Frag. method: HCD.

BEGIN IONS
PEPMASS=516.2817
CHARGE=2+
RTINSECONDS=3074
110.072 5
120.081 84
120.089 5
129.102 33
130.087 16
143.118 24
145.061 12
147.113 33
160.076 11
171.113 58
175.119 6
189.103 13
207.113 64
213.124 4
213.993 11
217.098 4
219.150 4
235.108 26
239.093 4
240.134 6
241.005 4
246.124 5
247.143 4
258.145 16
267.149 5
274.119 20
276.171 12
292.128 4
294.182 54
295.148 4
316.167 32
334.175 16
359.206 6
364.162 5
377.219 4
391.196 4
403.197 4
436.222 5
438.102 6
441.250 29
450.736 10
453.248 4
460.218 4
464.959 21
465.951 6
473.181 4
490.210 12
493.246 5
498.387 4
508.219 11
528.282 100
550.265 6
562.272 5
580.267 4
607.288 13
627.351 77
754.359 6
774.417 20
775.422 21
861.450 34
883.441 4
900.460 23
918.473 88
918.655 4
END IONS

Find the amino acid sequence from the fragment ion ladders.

The precursor appears at m/z 516.2817 with charge 2+; its neutral mass is 1030.549 Da.

y series read C-terminus first; origin at water plus a proton (19.018):
y1 147.113: +128.095 = K
y2 294.182: +147.069 = F
y3 441.250: +147.068 = F
y4 528.282: +87.032 = S
y5 627.351: +99.069 = V
y6 774.417: +147.066 = F
y7 861.450: +87.033 = S
y8 918.473: +57.023 = G
What is left from the last y ion to MH+: 113.08 = L/I

b ladder, read from the N-terminal end, beginning with a proton (1.007):
b2 171.113: +170.106 = a gap, perhaps A + V, or G + L/I
b3 258.145: +87.032 = S

The match is IGSFVSFFK (calculated mass 1030.549 Da). These steps cannot tell L from I.

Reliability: 0.99
Ions assigned: 147.113 -> y1; 294.182 -> y2; 441.250 -> y3; 528.282 -> y4; 627.351 -> y5; 774.417 -> y6; 861.450 -> y7; 918.473 -> y8; 171.113 -> b2; 258.145 -> b3; 129.102 -> y1-H2O; 130.087 -> y1-NH3; 276.171 -> y2-H2O; 900.460 -> y8-H2O; 450.736 -> y8-H2O++; 240.134 -> b3-H2O; 143.118 -> a2; 145.061 -> int. GS; 207.113 -> int. SF-CO; 217.098 -> int. SF-H2O; 219.150 -> int. FV-CO; 235.108 -> int. SF; 247.143 -> int. FV; 274.119 -> int. GSF-H2O; 292.128 -> int. GSF; 316.167 -> int. SFV-H2O; 334.175 -> int. SFV; 391.196 -> int. GSFV; 120.081 -> immonium F